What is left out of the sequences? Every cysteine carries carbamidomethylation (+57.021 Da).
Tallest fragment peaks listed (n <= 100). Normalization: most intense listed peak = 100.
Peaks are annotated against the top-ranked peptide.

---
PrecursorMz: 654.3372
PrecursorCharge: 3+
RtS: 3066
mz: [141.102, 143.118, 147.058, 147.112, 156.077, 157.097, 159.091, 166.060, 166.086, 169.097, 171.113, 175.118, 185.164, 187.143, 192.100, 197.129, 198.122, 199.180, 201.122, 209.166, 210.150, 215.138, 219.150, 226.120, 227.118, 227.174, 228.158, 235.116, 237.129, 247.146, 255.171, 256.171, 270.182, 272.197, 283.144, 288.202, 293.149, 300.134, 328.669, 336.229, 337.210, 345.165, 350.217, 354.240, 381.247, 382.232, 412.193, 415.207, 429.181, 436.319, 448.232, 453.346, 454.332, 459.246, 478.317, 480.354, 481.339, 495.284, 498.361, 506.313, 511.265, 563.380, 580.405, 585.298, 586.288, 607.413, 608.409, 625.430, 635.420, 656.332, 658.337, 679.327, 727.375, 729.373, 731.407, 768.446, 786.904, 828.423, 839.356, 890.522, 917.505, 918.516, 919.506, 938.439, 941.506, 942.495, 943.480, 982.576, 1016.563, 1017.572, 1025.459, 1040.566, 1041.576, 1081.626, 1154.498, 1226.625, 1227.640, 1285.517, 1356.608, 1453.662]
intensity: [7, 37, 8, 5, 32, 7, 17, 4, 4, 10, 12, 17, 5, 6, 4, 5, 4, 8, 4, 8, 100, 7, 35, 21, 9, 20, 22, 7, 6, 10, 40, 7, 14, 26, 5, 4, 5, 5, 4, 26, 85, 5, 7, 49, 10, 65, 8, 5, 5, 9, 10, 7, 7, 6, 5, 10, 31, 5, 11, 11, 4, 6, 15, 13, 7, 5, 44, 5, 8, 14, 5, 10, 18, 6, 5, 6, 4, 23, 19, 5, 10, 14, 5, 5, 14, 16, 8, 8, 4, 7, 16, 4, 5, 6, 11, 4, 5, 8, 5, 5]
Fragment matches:
y1 +R: 175.118
y2 +L: 288.202
y3 +C: 448.232
y4 +H: 585.298
y4^2: 293.149
y5 +A: 656.332
y5^2: 328.669
y6 +A: 727.375
y7 +T: 828.423
y8 +L: 941.506
y12^2: 729.373
b2 +GI: 171.113
y16-H2O^2: 943.480
a2: 143.118
imm(W): 159.091
Candidates, best first:
1. GIYIGGCWILTAAHCLR | 98%
Mods: only the fixed ones; Molecular formula: C88H137N25O22S2; Precursor error: +4.4 ppm; Bonds covered: 10 of 16; From protein: Complement factor I (CFI, P05156); Location: 367-383; Protein's organism: Homo sapiens; Precursor neutral mass: 1959.990 Da; Cleavage: one end was not made by the enzyme; Order taken from the database: G1-I2, Y3-G5, G6-I9

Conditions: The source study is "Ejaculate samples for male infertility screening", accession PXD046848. Sample from Homo sapiens. Sample conditions: material: seminal plasma; clinical group: healthy normozoospermic fertile. Proteolytic enzyme: trypsin. Measurements were performed with Q Exactive HF as the instrument.